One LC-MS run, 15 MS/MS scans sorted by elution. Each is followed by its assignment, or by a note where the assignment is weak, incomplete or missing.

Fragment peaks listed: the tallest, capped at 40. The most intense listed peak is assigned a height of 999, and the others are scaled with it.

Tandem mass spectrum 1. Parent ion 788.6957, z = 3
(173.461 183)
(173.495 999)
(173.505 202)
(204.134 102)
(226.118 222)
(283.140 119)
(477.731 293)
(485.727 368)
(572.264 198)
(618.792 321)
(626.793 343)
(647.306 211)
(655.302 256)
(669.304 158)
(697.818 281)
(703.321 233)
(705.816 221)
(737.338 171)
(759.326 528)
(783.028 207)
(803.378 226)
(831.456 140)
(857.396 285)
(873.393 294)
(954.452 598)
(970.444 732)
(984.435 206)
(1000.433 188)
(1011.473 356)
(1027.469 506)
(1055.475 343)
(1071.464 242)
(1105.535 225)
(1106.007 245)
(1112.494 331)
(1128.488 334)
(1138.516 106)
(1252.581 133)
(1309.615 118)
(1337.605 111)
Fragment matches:
* 204.13 = y2 +GK
* 703.32 = y7
* 873.39 = y9 +P(ox)G
* 970.44 = y10 +P
* 485.73 = y10^2
* 1027.47 = y11 +G
* 1252.58 = y13 +PQ
* 626.79 = y13^2
* 655.30 = y14^2 +G
* 803.38 = y18^2
* 759.33 = b8
* 984.44 = b11 +PGA
* 1055.48 = b12 +A
* 1112.49 = b13 +G
* 1337.61 = b15 +PQ
* 669.30 = b15^2
* 697.82 = b16^2 +G
* 737.34 = b17-H2O^2
* 1309.62 = a15
* 226.12 = PQ internal
* 283.14 = GPQ internal
Top candidate: GESGNKGEPGAAGPQGPP(ox)GPSGEEGK - unlikely
Measured neutral mass: 2363.065 Da

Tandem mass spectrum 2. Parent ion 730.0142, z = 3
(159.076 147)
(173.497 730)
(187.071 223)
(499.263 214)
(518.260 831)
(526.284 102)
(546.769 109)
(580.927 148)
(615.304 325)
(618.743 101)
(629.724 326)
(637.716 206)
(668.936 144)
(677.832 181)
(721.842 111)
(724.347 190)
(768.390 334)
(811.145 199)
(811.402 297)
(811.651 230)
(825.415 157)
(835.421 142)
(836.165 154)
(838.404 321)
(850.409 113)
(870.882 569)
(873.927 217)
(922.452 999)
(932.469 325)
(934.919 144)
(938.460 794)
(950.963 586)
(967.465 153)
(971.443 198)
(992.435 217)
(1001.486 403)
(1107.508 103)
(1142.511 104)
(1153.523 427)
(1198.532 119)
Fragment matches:
* 768.39 = y8
* 825.42 = y9 +G
* 938.46 = y10 +P(ox)
* 518.26 = y11^2 +P
* 546.77 = y12^2 +G
* 838.40 = y18^2
* 873.93 = y19^2 +A
* 922.45 = y20^2 +P
* 950.96 = y21^2 +G
* 1001.49 = y22^2 +T
* 187.07 = b2 +GE
* 1153.52 = b13
* 159.08 = a2
Top candidate: GETGPAGRP(ox)GEAGPP(ox)GPP(ox)GPAGEK - unlikely
Measured neutral mass: 2187.021 Da

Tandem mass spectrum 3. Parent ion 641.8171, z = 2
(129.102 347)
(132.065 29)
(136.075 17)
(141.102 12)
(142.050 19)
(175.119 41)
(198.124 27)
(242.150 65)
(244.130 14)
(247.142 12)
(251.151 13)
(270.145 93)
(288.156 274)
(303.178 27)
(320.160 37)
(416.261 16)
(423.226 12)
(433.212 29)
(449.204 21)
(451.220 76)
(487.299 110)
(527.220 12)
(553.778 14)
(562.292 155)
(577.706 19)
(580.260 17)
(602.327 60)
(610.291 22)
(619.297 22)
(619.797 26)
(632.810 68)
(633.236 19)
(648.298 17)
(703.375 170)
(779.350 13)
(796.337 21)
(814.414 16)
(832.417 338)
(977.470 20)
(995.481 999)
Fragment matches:
* 175.12 = y1 +R
* 303.18 = y2 +Q
* 416.26 = y3 +I
* 487.30 = y4 +A
* 602.33 = y5 +D
* 703.38 = y6 +T
* 832.42 = y7 +E
* 995.48 = y8 +Y
* 288.16 = b2 +TK(cm)
* 451.22 = b3 +Y
* 580.26 = b4 +E
* 796.34 = b6 +TD
* 814.41 = y7-H2O
* 977.47 = y8-H2O
* 270.15 = b2-H2O
* 433.21 = b3-H2O
* 423.23 = a3
* 632.81 = p-H2O^2
* 242.15 = IQ internal
* 136.08 = Imm-Y
Top candidate: TK(cm)YETDAIQR - possible
Measured neutral mass: 1281.620 Da

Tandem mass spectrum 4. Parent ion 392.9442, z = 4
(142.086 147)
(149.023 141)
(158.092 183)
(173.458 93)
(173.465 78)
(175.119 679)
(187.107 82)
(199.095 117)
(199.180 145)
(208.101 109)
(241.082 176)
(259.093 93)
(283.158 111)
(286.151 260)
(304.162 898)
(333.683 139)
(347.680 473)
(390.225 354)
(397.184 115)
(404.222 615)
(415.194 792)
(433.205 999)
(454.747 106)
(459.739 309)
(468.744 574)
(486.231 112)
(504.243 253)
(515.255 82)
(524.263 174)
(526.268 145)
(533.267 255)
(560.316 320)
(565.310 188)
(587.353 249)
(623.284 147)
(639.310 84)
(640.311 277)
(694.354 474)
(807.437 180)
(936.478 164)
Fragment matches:
* 175.12 = y1 +R
* 304.16 = y2 +E
* 433.21 = y3 +E
* 504.24 = y4 +A
* 565.31 = b4
* 283.16 = b4^2
* 694.35 = b5 +E
* 347.68 = b5^2
* 807.44 = b6 +L
* 404.22 = b6^2
* 936.48 = b7 +E
* 468.74 = b7^2
* 533.27 = b8^2 +E
* 158.09 = y1-NH3
* 286.15 = y2-H2O
* 415.19 = y3-H2O
* 208.10 = y3-H2O^2
* 486.23 = y4-H2O
* 142.09 = b2-NH3^2
* 459.74 = b7-H2O^2
* 524.26 = b8-H2O^2
* 241.08 = EE-H2O internal
* 259.09 = EE internal
Top candidate: K(cm)LQHELEEAEER - likely
Measured neutral mass: 1567.748 Da

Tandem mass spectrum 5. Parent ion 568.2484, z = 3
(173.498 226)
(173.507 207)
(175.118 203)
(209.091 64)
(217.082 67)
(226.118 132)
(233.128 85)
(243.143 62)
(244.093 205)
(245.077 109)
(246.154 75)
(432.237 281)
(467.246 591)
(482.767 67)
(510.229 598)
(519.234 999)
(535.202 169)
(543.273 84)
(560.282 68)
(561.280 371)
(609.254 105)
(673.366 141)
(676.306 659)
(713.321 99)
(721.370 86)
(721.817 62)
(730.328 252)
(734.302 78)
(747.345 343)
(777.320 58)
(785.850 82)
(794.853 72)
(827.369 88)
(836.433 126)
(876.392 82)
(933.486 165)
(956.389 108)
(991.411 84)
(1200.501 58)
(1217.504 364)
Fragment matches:
* 175.12 = y1 +R
* 246.15 = y2 +A
* 432.24 = y3 +W
* 561.28 = y4 +E
* 676.31 = y5 +D
* 747.35 = y6 +A
* 876.39 = y7 +E
* 991.41 = y8 +D
* 1217.50 = y10 +PE
* 609.25 = y10^2
* 730.33 = y12^2 +NK
* 244.09 = b2 +N(deam)Q
* 827.37 = b7
* 956.39 = b8 +E
* 543.27 = y4-H2O
* 1200.50 = y10-NH3
* 721.82 = y12-NH3^2
* 785.85 = y13-NH3^2
* 217.08 = ED-CO internal
* 243.14 = NK internal
* 245.08 = ED internal
Top candidate: N(deam)QNKPEDEADEWAR - likely or NQ(deam)NKPEDEADEWAR - unlikely
The fragments leave the site open.
Measured neutral mass: 1701.723 Da

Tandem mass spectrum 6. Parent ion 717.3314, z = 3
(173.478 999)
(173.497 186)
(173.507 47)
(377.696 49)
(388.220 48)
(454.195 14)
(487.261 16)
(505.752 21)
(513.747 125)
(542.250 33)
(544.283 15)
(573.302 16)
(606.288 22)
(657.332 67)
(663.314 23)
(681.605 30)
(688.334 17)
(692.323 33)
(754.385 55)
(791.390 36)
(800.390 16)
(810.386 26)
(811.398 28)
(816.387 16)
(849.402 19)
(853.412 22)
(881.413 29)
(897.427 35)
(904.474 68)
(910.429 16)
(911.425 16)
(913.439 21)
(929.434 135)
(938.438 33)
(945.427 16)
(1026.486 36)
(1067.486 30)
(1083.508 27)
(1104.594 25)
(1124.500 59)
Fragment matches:
* 388.22 = y4
* 573.30 = y6 +GQ
* 688.33 = y7 +D
* 816.39 = y9 +GA
* 929.43 = y10 +P(ox)
* 1026.49 = y11 +P
* 513.75 = y11^2
* 1083.51 = y12 +G
* 897.43 = y20^2
* 454.20 = b5
* 1067.49 = b12
* 1124.50 = b13 +G
* 911.43 = y10-H2O
Top candidate: GEP(ox)GPP(ox)GPAGFAGPP(ox)GADGQP(ox)GAK - unlikely
Measured neutral mass: 2148.972 Da

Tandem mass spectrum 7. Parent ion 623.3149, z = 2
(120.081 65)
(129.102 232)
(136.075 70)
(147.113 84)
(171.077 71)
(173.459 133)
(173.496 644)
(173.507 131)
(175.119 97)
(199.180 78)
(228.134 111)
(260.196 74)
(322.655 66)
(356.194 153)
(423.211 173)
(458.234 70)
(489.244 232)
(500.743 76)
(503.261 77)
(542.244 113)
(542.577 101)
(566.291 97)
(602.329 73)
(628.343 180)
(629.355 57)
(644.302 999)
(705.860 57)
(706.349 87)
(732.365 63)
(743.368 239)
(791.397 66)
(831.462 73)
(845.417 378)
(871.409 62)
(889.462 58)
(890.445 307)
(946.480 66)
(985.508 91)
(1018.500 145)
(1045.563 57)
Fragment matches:
* 175.12 = y1 +R
* 644.30 = y6
* 322.66 = y6^2
* 743.37 = y7 +V
* 890.45 = y8 +F
* 1018.50 = y9 +Q
* 228.13 = b2 +LN
* 356.19 = b3 +Q
* 503.26 = b4 +F
* 602.33 = b5 +V
* 500.74 = y9-H2O^2
* 489.24 = NQFV internal
* 120.08 = Imm-F
Top candidate: LNQFVPEAGS(fo)R - probable
Modified residues: formylation on S10
Chemical formula: C54H84N16O18
Bond coverage: 5 of 10
Measured neutral mass: 1244.615 Da

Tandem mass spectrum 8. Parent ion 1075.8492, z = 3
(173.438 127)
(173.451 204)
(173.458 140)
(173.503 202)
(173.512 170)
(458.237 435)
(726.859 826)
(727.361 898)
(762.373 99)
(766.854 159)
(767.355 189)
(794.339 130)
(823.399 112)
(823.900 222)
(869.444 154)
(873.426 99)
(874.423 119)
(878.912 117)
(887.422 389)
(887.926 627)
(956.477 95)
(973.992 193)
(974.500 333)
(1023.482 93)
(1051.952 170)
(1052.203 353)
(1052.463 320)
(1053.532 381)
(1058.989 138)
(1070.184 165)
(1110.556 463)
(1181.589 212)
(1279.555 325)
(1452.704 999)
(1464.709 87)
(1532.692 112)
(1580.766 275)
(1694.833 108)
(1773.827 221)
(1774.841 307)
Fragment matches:
* 458.24 = y4
* 869.44 = y9
* 956.48 = y10 +S
* 1053.53 = y11 +P
* 1110.56 = y12 +G
* 1181.59 = y13 +A
* 1452.70 = y16 +P(ox)GT
* 726.86 = y16^2
* 762.37 = y17^2 +A
* 1580.77 = y18 +G
* 973.99 = y22^2
* 794.34 = b9
* 1279.56 = b14
* 1532.69 = b17 +PGV
* 766.85 = b17^2
* 823.40 = b18^2 +L
* 1773.83 = b20 +GA
* 887.42 = b20^2
* 878.91 = b20-NH3^2
* 1070.18 = p-NH3^3
* 727.36 = y16^2 M+1
* 767.36 = b17^2 M+1
* 823.90 = b18^2 M+1
* 887.93 = b20^2 M+1
* 974.50 = y22^2 M+1
* 1774.84 = b20 M+1
Top candidate: GPSGP(ox)P(ox)GPDGNKGEPGVLGAP(ox)GTAGPSGPSGLPGER - unlikely or GPSGPP(ox)GP(ox)DGNKGEPGVLGAP(ox)GTAGPSGPSGLPGER - unlikely or GP(ox)SGPP(ox)GPDGNKGEPGVLGAP(ox)GTAGPSGPSGLPGER - unlikely
The fragments leave the site open.
Measured neutral mass: 3224.526 Da

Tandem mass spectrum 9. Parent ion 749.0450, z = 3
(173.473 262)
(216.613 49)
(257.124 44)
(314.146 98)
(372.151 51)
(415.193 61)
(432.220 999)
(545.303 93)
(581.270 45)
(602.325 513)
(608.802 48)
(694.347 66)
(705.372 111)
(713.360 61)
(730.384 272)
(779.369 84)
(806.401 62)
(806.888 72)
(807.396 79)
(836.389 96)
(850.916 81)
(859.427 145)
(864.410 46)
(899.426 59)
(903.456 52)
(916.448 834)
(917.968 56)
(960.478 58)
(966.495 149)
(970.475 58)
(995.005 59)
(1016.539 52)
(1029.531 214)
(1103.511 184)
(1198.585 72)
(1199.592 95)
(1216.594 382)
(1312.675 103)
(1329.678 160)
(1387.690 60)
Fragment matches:
* 432.22 = y4
* 216.61 = y4^2
* 545.30 = y5 +I
* 602.33 = y6 +G
* 730.38 = y7 +Q
* 859.43 = y8 +E
* 916.45 = y9 +G
* 1029.53 = y10 +I
* 1312.68 = y13 +P(ox)GL
* 705.37 = y14^2 +P
* 917.97 = y19^2
* 966.50 = y20^2 +P
* 995.01 = y21^2 +G
* 257.12 = b3 +GAQ
* 314.15 = b4 +G
* 581.27 = b7 +PP(ox)G
* 779.37 = b9 +PT
* 836.39 = b10 +G
* 1103.51 = b13 +PP(ox)G
* 1216.59 = b14 +L
* 1329.68 = b15 +I
* 415.19 = y4-NH3
* 713.36 = y7-NH3
* 899.43 = y9-NH3
* 1198.59 = b14-H2O
* 372.15 = GEQG internal
* 1199.59 = b14-H2O M+1
Top candidate: GAQGPP(ox)GPTGPP(ox)GLIGEQGIP(ox)GSR - likely
Measured neutral mass: 2244.113 Da

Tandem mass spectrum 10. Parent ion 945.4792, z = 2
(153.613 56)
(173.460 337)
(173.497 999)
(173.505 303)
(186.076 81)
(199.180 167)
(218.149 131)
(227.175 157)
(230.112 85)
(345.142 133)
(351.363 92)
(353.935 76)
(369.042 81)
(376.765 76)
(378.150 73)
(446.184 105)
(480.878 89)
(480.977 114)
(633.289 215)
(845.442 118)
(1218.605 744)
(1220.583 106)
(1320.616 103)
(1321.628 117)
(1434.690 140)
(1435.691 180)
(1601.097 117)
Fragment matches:
* 218.15 = y2 +AK
* 633.29 = y6
* 845.44 = y8 +LV
* 1218.61 = y11 +PEF
* 1434.69 = y13 +DT
* 227.18 = b2 +IL
* 199.18 = a2
* 345.14 = TQD internal
* 1435.69 = y13 M+1
Top candidate: ILTQDTPEFLVDQGN(deam)AK - probable
Modified residues: deamidation on N15
Chemical formula: C83H132N20O30
Bond coverage: 6 of 16
Measured neutral mass: 1888.944 Da

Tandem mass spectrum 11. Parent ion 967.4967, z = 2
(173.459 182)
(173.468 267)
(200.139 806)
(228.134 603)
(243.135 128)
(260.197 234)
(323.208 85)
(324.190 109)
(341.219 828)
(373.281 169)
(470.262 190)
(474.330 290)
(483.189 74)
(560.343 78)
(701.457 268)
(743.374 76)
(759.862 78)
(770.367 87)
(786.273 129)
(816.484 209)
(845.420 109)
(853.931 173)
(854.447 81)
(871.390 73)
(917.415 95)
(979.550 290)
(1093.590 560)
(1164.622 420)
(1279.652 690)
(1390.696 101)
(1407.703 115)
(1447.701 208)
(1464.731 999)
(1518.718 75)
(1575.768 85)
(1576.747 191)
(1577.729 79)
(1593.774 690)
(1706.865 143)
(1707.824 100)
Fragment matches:
* 260.20 = y2 +IK
* 373.28 = y3 +I
* 474.33 = y4 +T
* 701.46 = y6 +NL
* 816.48 = y7 +N(deam)
* 979.55 = y8 +Y
* 1093.59 = y9 +N
* 1164.62 = y10 +A
* 1279.65 = y11 +D
* 1407.70 = y12 +Q
* 1464.73 = y13 +G
* 1593.77 = y14 +E
* 1706.87 = y15 +L
* 853.93 = y15^2
* 228.13 = b2 +NL
* 341.22 = b3 +L
* 470.26 = b4 +E
* 770.37 = b7 +GQD
* 1390.70 = y12-NH3
* 1447.70 = y13-NH3
* 1575.77 = y14-H2O
* 1576.75 = y14-NH3
* 845.42 = y15-NH3^2
* 323.21 = b3-H2O
* 324.19 = b3-NH3
* 200.14 = a2
* 243.14 = LE internal
Top candidate: NLLEGQDANYN(deam)NLTIIK - probable
Modified residues: deamidation on N11
Chemical formula: C84H136N22O30
Bond coverage: 13 of 16
Measured neutral mass: 1932.979 Da

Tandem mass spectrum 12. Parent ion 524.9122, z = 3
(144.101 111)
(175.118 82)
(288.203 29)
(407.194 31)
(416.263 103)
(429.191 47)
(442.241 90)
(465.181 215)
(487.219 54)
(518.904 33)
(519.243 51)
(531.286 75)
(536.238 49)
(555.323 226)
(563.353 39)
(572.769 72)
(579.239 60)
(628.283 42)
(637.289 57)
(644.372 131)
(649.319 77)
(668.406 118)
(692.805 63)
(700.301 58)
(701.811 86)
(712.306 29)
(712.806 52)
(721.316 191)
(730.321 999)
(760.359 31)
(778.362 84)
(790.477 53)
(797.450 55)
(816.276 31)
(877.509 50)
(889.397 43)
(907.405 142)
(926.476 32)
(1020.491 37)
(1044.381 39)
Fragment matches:
* 175.12 = y1 +R
* 288.20 = y2 +L
* 416.26 = y3 +Q
* 531.29 = y4 +D
* 644.37 = y5 +L
* 572.77 = y9^2
* 637.29 = y10^2 +E
* 701.81 = y11^2 +E
* 730.32 = y12^2 +G
* 487.22 = y12^3
* 628.28 = y10-H2O^2
* 692.81 = y11-H2O^2
* 721.32 = y12-H2O^2
* 518.90 = p-H2O^3
* 519.24 = p-H2O^3 M+1
Top candidate: IGEEYIADLDQLR + a calcium ion in place of two protons (+37.947 Da) (site open) - probable
Measured neutral mass: 1571.715 Da

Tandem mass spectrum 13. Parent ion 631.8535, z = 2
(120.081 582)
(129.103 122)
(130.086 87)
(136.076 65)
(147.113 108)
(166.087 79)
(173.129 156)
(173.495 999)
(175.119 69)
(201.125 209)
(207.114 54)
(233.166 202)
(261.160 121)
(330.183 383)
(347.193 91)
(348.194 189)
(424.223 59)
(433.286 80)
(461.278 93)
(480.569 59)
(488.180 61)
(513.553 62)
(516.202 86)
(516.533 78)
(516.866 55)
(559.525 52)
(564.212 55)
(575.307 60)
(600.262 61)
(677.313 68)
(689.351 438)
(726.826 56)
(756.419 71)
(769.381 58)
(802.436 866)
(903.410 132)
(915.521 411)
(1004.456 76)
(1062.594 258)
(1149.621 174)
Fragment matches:
* 147.11 = y1 +K
* 347.19 = y3 +AE
* 575.31 = y5 +S(fo)I
* 689.35 = y6 +N
* 802.44 = y7 +L
* 915.52 = y8 +L
* 1062.59 = y9 +F
* 1149.62 = y10 +S
* 201.13 = b2 +LS
* 348.19 = b3 +F
* 461.28 = b4 +L
* 129.10 = y1-H2O
* 130.09 = y1-NH3
* 330.18 = b3-H2O
* 173.13 = a2
* 433.29 = a4
* 233.17 = FL-CO internal
* 261.16 = FL internal
* 120.08 = Imm-F
Top candidate: LSFLLNS(fo)IAEK - probable
Modified residues: formylation on S7
Chemical formula: C58H95N13O18
Bond coverage: 8 of 10
Measured neutral mass: 1261.692 Da

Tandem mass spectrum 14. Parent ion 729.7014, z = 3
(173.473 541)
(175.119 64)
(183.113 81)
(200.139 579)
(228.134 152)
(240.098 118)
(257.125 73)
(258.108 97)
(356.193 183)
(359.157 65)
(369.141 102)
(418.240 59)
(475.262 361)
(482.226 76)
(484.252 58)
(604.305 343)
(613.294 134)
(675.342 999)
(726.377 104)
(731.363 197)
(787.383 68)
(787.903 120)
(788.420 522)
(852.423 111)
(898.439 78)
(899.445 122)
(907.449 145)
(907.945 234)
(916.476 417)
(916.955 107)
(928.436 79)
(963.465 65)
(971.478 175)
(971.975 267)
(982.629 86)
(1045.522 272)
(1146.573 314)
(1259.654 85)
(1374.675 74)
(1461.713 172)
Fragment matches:
* 175.12 = y1 +R
* 418.24 = y3 +GK(cm)
* 475.26 = y4 +G
* 604.31 = y5 +E
* 675.34 = y6 +A
* 788.42 = y7 +I
* 916.48 = y8 +Q
* 1045.52 = y9 +E
* 1146.57 = y10 +T
* 1259.65 = y11 +L
* 1374.68 = y12 +D
* 1461.71 = y13 +S
* 731.36 = y13^2
* 787.90 = y14^2 +I
* 852.42 = y15^2 +E
* 228.13 = b2 +NL
* 356.19 = b3 +Q
* 484.25 = b4 +Q
* 613.29 = b5 +E
* 726.38 = b6 +I
* 928.44 = b8 +SD
* 907.45 = y16-H2O^2
* 907.95 = y16-NH3^2
* 971.48 = y17-H2O^2
* 971.98 = y17-NH3^2
* 200.14 = a2
* 240.10 = QE-H2O internal
* 257.13 = QQ internal
* 258.11 = QE internal
* 359.16 = TEQ internal
Top candidate: NLQQEISDLTEQIAEGGK(cm)R - likely
Measured neutral mass: 2186.082 Da

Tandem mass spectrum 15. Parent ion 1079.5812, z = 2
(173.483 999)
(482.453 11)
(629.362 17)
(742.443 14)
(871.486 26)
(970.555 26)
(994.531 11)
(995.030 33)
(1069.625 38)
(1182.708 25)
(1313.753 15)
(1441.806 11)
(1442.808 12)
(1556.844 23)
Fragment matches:
* 629.36 = y6
* 742.44 = y7 +L
* 871.49 = y8 +E
* 970.56 = y9 +V
* 1069.63 = y10 +V
* 1182.71 = y11 +I
* 1313.75 = y12 +M
* 1441.81 = y13 +Q
* 1556.84 = y14 +N(deam)
* 994.53 = y18^2
* 1442.81 = y13 M+1
Top candidate: AVFNGLN(deam)QMIVVELGTNPLK - possible or AVFN(deam)GLNQMIVVELGTNPLK - possible
The fragments leave the site open.
Measured neutral mass: 2157.148 Da

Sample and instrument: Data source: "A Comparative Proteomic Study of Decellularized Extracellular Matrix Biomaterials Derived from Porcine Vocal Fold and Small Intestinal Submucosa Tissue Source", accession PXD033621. Species sampled: Sus scrofa. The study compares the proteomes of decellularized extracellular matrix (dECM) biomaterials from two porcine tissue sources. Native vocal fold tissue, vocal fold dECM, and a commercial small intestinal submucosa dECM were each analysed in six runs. Vocal fold dECM made by NaCl lysis, nuclease and isopropanol washes, then cryomilling. Lysates run as a single stacking gel band, reduced with DTT, alkylated with iodoacetic acid, trypsin digested. Nano-LC C18 3 h gradient, Orbitrap Fusion, HCD top speed. Recorded for this sample: material: vocal fold; treatment: decellularized. The peptides come from proteins digested with trypsin. The instrument used was Orbitrap Fusion.